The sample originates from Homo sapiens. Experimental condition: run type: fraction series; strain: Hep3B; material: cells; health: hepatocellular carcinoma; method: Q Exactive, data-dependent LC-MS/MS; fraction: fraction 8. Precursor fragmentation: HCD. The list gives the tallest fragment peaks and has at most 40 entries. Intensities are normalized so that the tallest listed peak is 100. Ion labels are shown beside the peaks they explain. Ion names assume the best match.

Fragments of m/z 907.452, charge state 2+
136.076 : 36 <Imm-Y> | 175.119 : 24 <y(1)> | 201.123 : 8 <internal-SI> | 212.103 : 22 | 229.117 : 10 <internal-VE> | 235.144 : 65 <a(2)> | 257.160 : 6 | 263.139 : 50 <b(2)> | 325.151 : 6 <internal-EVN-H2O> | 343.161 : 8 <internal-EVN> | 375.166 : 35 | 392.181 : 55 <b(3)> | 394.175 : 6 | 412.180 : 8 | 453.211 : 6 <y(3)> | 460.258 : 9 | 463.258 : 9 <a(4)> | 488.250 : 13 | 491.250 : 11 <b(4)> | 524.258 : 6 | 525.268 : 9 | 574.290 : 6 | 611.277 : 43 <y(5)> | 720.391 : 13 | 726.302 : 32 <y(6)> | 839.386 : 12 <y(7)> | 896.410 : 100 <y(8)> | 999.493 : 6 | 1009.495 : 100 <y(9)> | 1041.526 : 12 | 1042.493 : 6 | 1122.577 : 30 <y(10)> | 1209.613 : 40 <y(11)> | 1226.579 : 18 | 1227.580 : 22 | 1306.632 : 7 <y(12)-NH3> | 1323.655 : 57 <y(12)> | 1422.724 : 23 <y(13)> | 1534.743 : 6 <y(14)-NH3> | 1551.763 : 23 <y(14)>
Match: YVEVNSILGIDSAYDR
ID confidence: very strong, 99%
Competing matches: none
Modified residues: none
Chemical formula: C80H124N20O28
Calculated mass: 1812.8894 Da
Explained intensity: 80%
Cleavages seen: 12 of 15
Observed mass: 1812.889 Da
Order not shown by the fragments: Y1-V2, S12-A13, Y14-D15